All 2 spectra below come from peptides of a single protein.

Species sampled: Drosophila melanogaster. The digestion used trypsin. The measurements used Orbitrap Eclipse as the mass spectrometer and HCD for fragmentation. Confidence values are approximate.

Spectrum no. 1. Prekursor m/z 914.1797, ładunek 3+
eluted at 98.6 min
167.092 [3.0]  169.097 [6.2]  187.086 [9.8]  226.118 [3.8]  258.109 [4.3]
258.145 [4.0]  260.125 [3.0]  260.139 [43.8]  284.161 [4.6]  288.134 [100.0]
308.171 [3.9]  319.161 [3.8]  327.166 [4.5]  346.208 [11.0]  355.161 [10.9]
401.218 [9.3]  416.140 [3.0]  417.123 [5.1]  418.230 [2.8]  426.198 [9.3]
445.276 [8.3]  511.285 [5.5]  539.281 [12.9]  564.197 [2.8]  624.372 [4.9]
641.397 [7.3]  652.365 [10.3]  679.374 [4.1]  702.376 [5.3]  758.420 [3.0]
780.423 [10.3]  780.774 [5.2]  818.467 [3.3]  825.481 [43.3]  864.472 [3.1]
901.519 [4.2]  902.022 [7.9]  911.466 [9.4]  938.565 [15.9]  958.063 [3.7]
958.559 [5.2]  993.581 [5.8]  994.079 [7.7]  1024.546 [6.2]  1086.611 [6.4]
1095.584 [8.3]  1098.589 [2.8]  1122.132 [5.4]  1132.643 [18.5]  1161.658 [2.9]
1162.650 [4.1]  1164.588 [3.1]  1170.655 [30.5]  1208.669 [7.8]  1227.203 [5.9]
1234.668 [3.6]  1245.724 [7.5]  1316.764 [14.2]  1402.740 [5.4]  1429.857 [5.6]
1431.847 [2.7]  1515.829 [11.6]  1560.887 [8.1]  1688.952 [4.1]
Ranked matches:
* TWLPAGEALLQMIAIH[+57.0215]LPSPVVAQK	0.90
Peak identities:
288.134	b2
260.139	a2
825.481	y8
1170.655	y22++
1132.643	y10
938.565	y9
1316.764	y12
539.281	PAGEAL internal
346.208	y3
355.161	PAGE internal
401.218	b3
426.198	PAGEA internal
445.276	y4
1560.887	y14
902.022	y16++ iso1
994.079	y18++ iso1
1245.724	y11
641.397	y6
1086.611	y20++
169.097	PA internal
1227.203	y23++
993.581	y18++
1429.857	y13
1122.132	y21++
780.774	y22+++
958.559	y17++ iso1
624.372	y6-NH3
284.161	SPV internal
258.109	AGE internal
901.519	y16++
1688.952	y15
258.145	y2-NH3
308.171	IH[+57.0215] internal
226.118	PAG internal
958.063	y17++
818.467	y23+++
1161.658	y22-H2O++

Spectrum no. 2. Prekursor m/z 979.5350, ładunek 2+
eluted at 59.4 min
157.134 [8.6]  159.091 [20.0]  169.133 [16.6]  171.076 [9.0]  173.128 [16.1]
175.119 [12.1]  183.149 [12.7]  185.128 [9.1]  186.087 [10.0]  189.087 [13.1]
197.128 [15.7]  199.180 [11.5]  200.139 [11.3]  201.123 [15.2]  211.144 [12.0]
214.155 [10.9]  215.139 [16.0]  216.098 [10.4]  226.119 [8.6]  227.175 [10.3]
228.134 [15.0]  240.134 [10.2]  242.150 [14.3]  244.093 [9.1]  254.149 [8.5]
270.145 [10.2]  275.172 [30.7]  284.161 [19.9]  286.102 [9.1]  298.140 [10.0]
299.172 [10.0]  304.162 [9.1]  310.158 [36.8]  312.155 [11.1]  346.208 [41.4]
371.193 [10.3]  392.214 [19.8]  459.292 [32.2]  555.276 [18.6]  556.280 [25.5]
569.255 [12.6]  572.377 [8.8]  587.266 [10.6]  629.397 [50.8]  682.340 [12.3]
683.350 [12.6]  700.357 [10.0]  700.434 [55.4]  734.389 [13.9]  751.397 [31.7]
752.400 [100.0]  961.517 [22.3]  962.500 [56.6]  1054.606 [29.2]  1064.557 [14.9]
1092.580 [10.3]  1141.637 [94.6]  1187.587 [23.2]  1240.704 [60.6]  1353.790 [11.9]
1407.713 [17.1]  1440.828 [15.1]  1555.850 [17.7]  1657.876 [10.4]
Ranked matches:
* STLTDSLVSK[+226.0776]AGIIAGAK	0.90
Peak identities:
1141.637	y10
1240.704	y11
700.434	y8
629.397	y7
346.208	y4
459.292	y5
275.172	y3
1054.606	y9
284.161	b3-H2O
1555.850	y14
215.139	TL internal
197.128	TL-H2O internal
201.123	y2-NH3
1440.828	y13
242.150	AGI internal
189.087	b2
1353.790	y12
199.180	II-CO internal
200.139	y2-H2O
587.266	b6-H2O
227.175	II internal
700.357	b7-H2O
185.128	IA internal
171.076	b2-H2O
572.377	y6
157.134	IA-CO internal

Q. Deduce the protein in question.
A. Eukaryotic translation elongation factor 2 (eEF2, P13060).

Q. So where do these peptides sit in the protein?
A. STLTDSLVSKAGIIAGAK (33-50), TWLPAGEALLQMIAIHLPSPVVAQK (328-352).

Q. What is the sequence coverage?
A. The protein has 844 residues and they cover 43 of them (5%).